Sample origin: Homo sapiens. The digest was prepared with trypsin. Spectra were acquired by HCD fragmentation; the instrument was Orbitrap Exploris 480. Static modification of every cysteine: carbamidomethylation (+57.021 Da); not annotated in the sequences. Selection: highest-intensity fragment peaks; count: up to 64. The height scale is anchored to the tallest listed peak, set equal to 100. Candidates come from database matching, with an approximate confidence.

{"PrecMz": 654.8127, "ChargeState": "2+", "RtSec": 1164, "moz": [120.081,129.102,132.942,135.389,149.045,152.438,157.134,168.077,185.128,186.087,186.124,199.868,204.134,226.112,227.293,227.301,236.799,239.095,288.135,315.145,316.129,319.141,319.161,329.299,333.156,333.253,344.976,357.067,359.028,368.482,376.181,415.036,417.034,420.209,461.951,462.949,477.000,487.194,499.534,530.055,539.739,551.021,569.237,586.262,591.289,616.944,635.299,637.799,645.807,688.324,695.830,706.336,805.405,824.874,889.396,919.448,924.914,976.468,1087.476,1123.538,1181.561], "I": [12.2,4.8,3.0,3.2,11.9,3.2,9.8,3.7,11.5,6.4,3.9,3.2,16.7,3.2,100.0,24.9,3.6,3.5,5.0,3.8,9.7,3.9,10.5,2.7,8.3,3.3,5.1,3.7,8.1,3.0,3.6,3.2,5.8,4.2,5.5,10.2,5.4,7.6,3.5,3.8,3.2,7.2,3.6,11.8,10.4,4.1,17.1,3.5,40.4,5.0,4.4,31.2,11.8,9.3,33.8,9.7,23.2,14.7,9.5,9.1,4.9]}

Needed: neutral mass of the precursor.
(m/z − 1.00728) × 2 = 1307.611 Da.

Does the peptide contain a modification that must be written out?
None.

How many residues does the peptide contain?
The peptide is 13 residues long.

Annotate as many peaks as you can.
204.134: y2 +GK
319.161: y3 +D
420.209: y4 +T
635.299: y6 +TN
706.336: y7 +A
805.405: y8 +V
919.448: y9 +N
976.468: y10 +G
1123.538: y11 +F
186.087: b2 +QG
333.156: b3 +F
129.102: y1-H2O
186.124: y2-H2O
688.324: y7-H2O
168.077: b2-H2O
315.145: b3-H2O
316.129: b3-NH3
487.194: b5-NH3
586.262: b6-NH3
1087.476: b11-H2O
645.807: p-H2O++
319.141: int FGN
120.081: immonium F

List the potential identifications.
QGFGNVATNTDGK (prob. 99%)

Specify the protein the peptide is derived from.
Fibrinogen beta chain (FGB, P02675), residues 301 to 313.

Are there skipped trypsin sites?
None present.

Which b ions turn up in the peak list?
b2 and b3.